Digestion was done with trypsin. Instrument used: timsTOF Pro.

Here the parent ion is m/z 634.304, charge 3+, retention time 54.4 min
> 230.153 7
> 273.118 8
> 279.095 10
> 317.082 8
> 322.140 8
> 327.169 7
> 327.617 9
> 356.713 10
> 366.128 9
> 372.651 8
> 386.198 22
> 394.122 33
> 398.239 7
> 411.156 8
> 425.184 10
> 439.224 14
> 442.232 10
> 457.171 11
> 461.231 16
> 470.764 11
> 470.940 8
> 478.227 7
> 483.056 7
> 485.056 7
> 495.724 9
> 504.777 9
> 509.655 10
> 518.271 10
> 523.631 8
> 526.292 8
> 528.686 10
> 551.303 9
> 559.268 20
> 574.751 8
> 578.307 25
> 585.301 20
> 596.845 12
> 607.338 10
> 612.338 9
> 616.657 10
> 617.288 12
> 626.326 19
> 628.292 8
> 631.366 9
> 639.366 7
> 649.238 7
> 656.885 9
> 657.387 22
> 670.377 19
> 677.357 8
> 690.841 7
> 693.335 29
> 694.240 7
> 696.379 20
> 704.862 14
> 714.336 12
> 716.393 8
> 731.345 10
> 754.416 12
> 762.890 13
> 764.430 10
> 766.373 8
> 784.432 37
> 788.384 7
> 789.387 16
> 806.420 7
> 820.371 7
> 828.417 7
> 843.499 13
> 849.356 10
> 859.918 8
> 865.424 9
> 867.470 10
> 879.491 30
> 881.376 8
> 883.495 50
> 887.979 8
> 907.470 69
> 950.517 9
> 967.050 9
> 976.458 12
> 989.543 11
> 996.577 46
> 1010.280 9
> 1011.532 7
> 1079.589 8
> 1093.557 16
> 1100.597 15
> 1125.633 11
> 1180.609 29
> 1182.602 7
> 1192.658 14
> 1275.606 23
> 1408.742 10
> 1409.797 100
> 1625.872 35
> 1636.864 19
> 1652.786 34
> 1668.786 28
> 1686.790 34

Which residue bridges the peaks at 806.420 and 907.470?
The residue matching the gap of 101.050 is threonine (T), residue mass 101.048.

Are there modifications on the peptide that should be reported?
Nope.

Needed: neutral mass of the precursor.
1899.890 Da, calculated as (m/z − 1.00728) × 3.

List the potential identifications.
DVDYDLSSVTLDSDTKK - 0.99

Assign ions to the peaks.
y8+ 907.470
y15+ 1686.790
y11+ 1180.609
y6+ 693.335
y15-H2O+ 1668.786
y5+ 578.307
y7-NH3+ 789.387
y10+ 1093.557
y13++ 704.862
y13+ 1408.742
p-H2O+++ 628.292
y7+ 806.420

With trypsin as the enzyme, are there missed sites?
1, C-terminal to K16.

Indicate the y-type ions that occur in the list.
y5, y6, y7, y8, y10, y11, y13 and y15.